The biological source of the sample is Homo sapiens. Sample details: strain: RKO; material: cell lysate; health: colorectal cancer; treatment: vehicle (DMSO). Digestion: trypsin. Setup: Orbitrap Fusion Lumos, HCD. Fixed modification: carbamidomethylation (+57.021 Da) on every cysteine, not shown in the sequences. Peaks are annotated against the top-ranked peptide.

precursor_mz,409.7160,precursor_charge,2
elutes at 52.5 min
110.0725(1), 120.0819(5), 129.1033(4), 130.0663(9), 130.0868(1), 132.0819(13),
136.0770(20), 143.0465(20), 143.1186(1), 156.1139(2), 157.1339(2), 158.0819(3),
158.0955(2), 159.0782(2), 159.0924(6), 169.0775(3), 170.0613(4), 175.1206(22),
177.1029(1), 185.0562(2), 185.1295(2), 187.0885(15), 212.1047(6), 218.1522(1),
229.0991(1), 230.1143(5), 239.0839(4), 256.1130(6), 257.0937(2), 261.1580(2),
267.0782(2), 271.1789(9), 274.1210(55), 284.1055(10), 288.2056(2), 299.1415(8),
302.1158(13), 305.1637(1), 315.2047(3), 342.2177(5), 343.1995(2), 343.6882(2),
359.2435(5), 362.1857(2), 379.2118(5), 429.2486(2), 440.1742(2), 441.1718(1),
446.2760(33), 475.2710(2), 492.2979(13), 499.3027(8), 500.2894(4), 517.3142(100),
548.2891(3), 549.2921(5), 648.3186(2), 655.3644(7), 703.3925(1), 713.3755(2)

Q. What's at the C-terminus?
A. Arginine, written R.

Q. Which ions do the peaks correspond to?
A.
ion	m/z
y1	175.1206
y2	288.2056
y3	359.2435
y4	446.2760
y5	517.3142
y6	703.3925
b2	302.1158
y1-NH3	158.0955
y2-NH3	271.1789
y3-NH3	342.2177
y4-NH3	429.2486
y5-H2O	499.3027
y5-NH3	500.2894
y6-H2O^2	343.1995
y6-NH3^2	343.6882
b2-H2O	284.1055
a2	274.1210
int AI-CO	157.1339
int AS	159.0782
int AI	185.1295
int ASA-H2O	212.1047
int ASA	230.1143
immonium W	159.0924

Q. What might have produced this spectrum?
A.
* DWASAIR (99%)

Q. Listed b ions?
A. b2.

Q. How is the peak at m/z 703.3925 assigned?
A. m/z 703.3925 is labelled y6, which refers to the last 6 residues (WASAIR), charge 1+.